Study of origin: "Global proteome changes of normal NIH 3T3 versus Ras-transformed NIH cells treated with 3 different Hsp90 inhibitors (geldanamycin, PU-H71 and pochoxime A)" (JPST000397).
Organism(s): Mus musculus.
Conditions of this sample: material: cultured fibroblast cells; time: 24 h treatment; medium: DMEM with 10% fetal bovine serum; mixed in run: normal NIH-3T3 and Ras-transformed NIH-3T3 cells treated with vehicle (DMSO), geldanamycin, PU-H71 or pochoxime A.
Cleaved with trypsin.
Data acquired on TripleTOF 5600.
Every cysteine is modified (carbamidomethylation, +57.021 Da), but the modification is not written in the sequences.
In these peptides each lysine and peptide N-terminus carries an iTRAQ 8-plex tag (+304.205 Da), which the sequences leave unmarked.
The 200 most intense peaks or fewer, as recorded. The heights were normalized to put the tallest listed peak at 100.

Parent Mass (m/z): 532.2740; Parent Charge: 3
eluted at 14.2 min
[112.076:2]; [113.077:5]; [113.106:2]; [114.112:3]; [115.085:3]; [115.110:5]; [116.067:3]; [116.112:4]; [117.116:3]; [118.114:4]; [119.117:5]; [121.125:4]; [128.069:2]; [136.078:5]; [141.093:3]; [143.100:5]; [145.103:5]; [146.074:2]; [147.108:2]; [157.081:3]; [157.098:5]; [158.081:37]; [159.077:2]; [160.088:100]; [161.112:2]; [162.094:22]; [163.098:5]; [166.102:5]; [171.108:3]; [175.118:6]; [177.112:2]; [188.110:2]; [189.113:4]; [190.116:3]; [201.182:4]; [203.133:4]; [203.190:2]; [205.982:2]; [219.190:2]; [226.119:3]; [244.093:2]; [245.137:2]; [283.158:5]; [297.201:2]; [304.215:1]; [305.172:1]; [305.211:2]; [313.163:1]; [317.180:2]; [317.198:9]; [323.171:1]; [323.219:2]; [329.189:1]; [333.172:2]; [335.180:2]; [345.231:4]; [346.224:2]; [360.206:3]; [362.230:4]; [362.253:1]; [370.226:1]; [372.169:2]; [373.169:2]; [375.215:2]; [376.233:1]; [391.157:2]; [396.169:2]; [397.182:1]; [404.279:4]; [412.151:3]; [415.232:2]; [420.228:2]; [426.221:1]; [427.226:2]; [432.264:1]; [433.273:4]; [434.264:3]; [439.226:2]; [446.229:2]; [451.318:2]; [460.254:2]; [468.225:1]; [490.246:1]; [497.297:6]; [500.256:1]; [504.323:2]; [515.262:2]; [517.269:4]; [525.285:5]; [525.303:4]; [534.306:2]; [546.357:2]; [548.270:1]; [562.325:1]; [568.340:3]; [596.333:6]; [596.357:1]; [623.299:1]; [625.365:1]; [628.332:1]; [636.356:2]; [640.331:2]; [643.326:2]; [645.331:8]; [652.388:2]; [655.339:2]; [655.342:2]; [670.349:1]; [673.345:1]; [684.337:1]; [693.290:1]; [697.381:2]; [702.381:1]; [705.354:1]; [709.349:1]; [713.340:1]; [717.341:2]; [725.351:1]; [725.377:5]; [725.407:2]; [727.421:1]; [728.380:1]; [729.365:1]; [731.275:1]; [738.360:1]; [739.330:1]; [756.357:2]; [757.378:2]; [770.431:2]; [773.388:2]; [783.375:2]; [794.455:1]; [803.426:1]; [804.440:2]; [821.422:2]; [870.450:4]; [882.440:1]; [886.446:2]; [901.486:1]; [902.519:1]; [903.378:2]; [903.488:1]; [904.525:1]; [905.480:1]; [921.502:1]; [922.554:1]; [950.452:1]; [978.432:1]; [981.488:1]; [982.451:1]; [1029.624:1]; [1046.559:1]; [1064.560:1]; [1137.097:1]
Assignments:
| m/z | ion |
|---|---|
| 113.106 | reporter |
| 114.112 | reporter |
| 115.110 | reporter |
| 116.112 | reporter |
| 117.116 | reporter |
| 118.114 | reporter |
| 119.117 | reporter |
| 136.078 | imm Y |
| 175.118 | y1+ |
| 305.211 | tag ion |
| 323.171 | y7++ |
| 345.231 | y3+ |
| 362.230 | b1+ |
| 460.254 | y4+ |
| 497.297 | a2+ |
| 500.256 | y10++ |
| 517.269 | y5+ |
| 525.303 | b2+ |
| 568.340 | a3+ |
| 596.333 | b3+ |
| 645.331 | y7+ |
| 697.381 | a4+ |
| 725.377 | b4+ |
| 756.357 | y8-NH3+ |
| 773.388 | y8+ |
| 870.450 | y9+ |
| 981.488 | y10-H2O+ |
| 982.451 | y10-NH3+ |
Top hit: GYAEPQGAGDAVR
Match confidence: almost certain, 99%
Lower-ranked matches: none in contention
PTMs: only the fixed ones; Chemical formula: C61[13C]7H107N20[15N]O23; Calculated monoisotopic mass: 1593.8054 Da; Error: -3.3 ppm; Matched intensity: 19%; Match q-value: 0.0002; Protein's organism: Mus musculus; Precursor neutral mass: 1593.800 Da; Residues the ladder does not order: G7-A8, A11-V12